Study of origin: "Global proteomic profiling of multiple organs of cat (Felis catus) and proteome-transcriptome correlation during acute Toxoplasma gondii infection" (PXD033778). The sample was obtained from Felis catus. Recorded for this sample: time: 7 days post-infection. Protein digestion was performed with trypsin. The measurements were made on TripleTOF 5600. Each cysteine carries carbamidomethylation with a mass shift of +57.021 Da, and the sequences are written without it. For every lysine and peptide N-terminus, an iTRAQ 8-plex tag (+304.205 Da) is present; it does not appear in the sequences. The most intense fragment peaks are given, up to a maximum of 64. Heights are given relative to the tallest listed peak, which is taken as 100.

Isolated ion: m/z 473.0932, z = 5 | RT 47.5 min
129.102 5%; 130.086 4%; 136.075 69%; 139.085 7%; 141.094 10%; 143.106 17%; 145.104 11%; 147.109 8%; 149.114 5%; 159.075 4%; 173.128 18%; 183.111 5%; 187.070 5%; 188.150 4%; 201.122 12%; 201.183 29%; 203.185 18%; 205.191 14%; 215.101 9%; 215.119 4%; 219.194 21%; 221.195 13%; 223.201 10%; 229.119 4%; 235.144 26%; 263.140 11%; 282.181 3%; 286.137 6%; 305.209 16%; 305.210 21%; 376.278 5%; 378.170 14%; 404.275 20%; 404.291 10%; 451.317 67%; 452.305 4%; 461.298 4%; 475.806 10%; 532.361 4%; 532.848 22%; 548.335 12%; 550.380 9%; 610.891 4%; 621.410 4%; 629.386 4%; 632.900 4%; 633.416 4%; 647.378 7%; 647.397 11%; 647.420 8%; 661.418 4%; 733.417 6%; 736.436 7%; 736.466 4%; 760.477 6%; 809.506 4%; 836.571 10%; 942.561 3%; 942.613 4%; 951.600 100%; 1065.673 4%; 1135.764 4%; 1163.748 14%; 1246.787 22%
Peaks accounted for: y1 = 451.317, y2 = 550.380, y3 = 621.410, y4 = 736.436, b1 = 404.275, b2 = 836.571, b3 = 951.600, b4^2+ = 532.848, b5 = 1163.748, b6^2+ = 632.900, b6-H2O = 1246.787, a1 = 376.278, internal-DA-CO = 159.075, internal-VT-CO = 173.128, internal-VT-H2O = 183.111, internal-DA = 187.070, internal-VT = 201.122, internal-VD = 215.101, internal-VDA = 286.137, internal-KDLV = 760.477, imm. Y = 136.075, intact tag = 305.209
Leading candidate: VKDLVTVYVDAVK
P(correct): 0.99
Explained intensity: 54% | Cleavages seen: 10 of 12 | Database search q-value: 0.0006 | Species: Felis catus | Precursor neutral mass: 2360.430 Da | Stretches of unproven order: V7-V9